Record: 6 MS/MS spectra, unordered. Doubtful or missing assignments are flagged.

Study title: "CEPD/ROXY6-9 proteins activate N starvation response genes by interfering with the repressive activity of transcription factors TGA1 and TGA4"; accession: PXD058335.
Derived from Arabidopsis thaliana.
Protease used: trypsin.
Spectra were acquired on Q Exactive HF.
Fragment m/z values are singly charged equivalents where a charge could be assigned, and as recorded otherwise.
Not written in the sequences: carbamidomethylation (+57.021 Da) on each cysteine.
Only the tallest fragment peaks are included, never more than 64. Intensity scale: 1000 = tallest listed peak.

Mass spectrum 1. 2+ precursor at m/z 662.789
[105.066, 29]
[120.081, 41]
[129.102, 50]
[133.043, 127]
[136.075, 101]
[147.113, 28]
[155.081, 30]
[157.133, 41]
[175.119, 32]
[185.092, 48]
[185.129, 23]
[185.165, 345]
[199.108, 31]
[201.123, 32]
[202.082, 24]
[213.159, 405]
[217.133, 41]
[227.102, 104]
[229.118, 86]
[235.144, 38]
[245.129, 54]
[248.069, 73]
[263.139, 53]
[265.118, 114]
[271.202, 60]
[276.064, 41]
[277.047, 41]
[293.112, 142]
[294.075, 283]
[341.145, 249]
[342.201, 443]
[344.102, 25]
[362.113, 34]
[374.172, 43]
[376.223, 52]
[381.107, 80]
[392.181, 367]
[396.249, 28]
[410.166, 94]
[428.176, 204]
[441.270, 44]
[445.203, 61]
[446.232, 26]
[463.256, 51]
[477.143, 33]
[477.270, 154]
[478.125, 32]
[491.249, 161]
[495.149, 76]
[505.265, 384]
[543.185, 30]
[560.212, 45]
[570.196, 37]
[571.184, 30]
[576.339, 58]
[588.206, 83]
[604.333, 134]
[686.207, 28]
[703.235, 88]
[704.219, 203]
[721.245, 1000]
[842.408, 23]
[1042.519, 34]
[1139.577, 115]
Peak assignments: none
Potential peptides: no peptide assigned

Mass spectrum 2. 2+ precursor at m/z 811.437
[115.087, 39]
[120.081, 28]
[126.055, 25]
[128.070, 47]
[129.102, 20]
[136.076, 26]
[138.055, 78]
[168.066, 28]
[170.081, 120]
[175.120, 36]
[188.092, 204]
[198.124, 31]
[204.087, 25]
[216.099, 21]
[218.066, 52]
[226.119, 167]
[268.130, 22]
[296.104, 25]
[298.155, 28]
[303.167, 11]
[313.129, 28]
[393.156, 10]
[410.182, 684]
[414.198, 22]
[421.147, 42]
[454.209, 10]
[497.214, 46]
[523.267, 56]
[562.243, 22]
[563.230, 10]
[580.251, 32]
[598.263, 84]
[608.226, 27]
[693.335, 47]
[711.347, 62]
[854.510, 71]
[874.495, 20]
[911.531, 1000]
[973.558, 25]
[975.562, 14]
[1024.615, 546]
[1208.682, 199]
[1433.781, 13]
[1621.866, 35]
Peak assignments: none
Potential peptides: unidentified

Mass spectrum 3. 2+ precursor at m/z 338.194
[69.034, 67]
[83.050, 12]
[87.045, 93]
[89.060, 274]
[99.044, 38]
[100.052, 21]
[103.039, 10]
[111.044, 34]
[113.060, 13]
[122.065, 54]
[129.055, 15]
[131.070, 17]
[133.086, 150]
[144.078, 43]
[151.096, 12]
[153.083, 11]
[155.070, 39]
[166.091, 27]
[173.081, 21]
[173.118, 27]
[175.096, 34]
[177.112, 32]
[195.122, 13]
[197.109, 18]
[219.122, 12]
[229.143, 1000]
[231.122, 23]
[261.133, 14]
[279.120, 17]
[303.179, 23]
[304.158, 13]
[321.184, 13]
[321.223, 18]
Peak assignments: none
Potential peptides: unassigned

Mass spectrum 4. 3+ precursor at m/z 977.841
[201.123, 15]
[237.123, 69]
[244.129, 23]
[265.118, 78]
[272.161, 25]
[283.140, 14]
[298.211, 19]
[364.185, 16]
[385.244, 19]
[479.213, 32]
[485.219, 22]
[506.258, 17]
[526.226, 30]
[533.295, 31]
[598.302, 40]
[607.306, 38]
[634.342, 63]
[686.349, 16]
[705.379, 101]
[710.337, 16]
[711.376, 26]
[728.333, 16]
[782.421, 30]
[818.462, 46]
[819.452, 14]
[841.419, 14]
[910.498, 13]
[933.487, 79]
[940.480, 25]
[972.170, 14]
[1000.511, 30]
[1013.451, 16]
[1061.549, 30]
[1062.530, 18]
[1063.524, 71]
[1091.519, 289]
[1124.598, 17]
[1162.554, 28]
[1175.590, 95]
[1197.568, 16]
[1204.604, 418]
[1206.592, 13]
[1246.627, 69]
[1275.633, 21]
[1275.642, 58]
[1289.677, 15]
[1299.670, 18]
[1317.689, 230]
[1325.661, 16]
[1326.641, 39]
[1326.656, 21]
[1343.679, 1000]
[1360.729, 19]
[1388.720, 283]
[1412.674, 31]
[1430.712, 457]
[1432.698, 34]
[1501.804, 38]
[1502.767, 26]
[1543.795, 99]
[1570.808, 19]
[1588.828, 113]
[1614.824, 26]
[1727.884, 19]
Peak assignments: y5 = 533.295, y6 = 634.342, y7 = 705.379, y8 = 818.462, y9 = 933.487, y10 = 1061.549, y11 = 1175.590, y12 = 1246.627, y13 = 1343.679, y14 = 1430.712, y15 = 1543.795, y16 = 1614.824, b2 = 265.118, b3 = 364.185, b4 = 479.213, b5 = 607.306, b9 = 1091.519, b10 = 1204.604, b11 = 1317.689, b12 = 1388.720, b13 = 1501.804, b14 = 1588.828, y13-H2O = 1325.661, y13-NH3 = 1326.656, b6-H2O = 686.349, b11-H2O = 1299.670, a2 = 237.123, a9 = 1063.524, a12 = 1360.729, precursor-NH3+++ = 972.170, internal IS = 201.123, internal DK = 244.129, internal AIS = 272.161, internal PAN = 283.140, internal ILA = 298.211, internal LAIS = 385.244, internal PNCI = 485.219, internal YVDK = 506.258, internal PANQD = 526.226, internal PNCII = 598.302
Potential peptides:
1. TYVDKPNCIILAISPANQDIATSDAIK (0.99)
Cleavages seen: 18 of 26
Stretches of unproven order: T1-Y2, P6-I9, S23-K27

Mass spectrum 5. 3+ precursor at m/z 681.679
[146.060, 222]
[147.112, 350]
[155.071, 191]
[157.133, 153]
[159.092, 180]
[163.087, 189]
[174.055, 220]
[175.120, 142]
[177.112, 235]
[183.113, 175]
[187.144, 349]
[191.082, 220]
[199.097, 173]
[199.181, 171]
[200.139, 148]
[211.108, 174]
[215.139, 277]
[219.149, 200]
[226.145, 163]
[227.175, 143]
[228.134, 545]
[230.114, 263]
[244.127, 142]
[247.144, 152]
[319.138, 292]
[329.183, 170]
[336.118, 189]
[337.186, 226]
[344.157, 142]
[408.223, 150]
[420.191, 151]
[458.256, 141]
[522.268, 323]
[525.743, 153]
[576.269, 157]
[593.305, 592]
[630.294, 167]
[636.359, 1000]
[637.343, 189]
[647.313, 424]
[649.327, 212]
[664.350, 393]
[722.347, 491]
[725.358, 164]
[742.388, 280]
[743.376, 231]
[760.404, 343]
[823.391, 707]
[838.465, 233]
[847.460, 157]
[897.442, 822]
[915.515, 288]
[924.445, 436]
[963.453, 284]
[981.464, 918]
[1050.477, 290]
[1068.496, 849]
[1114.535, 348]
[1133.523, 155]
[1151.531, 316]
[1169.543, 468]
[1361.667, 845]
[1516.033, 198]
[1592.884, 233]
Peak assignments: none
Potential peptides: unknown

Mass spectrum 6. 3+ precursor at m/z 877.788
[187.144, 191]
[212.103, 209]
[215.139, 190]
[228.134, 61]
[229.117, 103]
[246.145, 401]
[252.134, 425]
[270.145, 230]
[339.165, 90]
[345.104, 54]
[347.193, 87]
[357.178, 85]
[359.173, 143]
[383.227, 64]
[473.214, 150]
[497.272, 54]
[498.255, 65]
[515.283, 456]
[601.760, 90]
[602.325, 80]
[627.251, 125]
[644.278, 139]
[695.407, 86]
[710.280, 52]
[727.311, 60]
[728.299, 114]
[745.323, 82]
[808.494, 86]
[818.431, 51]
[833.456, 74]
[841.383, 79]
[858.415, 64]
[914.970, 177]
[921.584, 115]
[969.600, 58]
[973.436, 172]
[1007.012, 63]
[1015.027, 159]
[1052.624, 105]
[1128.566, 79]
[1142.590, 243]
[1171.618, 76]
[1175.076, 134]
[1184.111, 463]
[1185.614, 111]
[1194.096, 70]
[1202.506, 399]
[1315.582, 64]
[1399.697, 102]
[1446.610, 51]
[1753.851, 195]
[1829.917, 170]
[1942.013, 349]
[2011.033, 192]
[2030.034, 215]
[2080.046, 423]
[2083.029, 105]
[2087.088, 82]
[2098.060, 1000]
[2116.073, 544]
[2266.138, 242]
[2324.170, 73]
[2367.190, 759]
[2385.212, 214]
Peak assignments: none
Potential peptides: no confident match